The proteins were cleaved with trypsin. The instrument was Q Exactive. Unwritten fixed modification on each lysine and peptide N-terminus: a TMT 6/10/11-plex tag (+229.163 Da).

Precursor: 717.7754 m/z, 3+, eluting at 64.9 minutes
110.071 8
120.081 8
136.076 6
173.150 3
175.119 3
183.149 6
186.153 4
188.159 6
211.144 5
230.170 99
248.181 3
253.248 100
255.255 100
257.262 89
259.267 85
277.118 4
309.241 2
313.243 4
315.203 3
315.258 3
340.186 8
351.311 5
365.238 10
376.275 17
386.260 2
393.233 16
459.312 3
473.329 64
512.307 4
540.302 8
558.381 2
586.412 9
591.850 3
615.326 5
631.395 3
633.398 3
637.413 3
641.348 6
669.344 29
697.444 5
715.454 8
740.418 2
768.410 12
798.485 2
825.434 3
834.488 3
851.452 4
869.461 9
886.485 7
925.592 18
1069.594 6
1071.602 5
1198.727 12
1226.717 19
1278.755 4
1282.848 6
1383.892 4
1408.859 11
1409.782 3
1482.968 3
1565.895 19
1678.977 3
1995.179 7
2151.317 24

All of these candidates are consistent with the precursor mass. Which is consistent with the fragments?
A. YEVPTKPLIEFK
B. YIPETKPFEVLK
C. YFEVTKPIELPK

C, sequence YFEVTKPIELPK.

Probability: 99%
Identified fragments: 230.170: whole tag, 473.329: y2+, 669.344: b3+, 1565.895: b9+, 1226.717: b6+, 925.592: y6+, 376.275: y1+, 393.233: b1+, 1198.727: a6+, 768.410: b4+, 365.238: a1+, 869.461: b5+, 586.412: y3+, 120.081: Imm-F, 715.454: y4+, 540.302: b2+, 340.186: int(PIE), 1282.848: y7+, 641.348: a3+, 136.076: Imm-Y, 697.444: y4-H2O+, 512.307: a2+, 1383.892: y8+, 851.452: b5-H2O+, 1482.968: y9+, 1678.977: b10+, 558.381: int(VTK), 740.418: a4+